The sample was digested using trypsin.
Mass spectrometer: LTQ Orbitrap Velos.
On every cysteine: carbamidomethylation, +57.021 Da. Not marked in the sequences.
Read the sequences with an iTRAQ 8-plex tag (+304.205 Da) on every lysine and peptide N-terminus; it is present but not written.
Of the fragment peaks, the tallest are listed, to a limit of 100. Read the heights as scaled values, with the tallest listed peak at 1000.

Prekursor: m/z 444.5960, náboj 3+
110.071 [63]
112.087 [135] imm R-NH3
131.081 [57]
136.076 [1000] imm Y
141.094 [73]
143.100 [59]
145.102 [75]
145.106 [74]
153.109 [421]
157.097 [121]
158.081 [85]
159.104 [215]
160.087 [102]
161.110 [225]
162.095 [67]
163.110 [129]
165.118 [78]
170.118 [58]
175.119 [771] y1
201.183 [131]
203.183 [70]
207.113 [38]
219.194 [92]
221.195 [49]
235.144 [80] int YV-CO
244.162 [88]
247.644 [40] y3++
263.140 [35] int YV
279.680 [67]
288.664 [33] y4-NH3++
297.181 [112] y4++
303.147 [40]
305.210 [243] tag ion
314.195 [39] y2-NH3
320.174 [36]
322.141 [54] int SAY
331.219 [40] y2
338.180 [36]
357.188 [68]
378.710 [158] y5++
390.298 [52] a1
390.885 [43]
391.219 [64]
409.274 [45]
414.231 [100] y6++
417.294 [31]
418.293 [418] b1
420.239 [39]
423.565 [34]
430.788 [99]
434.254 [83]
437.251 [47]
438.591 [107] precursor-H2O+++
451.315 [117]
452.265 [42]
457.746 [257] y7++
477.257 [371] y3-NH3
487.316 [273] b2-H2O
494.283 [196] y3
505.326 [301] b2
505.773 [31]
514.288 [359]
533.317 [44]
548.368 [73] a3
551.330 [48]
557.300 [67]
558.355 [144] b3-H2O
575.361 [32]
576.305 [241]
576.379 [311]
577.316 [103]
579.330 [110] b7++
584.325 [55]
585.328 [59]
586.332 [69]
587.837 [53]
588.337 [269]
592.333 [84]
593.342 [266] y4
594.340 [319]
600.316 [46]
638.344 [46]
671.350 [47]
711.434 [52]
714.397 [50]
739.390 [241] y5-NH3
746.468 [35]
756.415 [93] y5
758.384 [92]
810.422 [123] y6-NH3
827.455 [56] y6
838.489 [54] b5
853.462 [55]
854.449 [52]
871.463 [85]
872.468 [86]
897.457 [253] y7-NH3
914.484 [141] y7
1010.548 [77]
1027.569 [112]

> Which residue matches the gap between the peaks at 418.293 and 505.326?
A difference of 87.033 is observed; it matches serine (S), residue mass 87.032.

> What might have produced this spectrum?
ISAYVYRR
Estimated probability: 0.99
Close rivals: none found

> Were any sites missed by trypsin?
It contains 1, located after R7.

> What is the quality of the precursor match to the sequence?
The error is -0.2 ppm relative to the theoretical m/z of 444.5961.

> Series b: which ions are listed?
b1, b2, b5 and b7.

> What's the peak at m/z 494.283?
Ion y3 is the peak at m/z 494.283: the last 3 residues (YRR), charge 1+.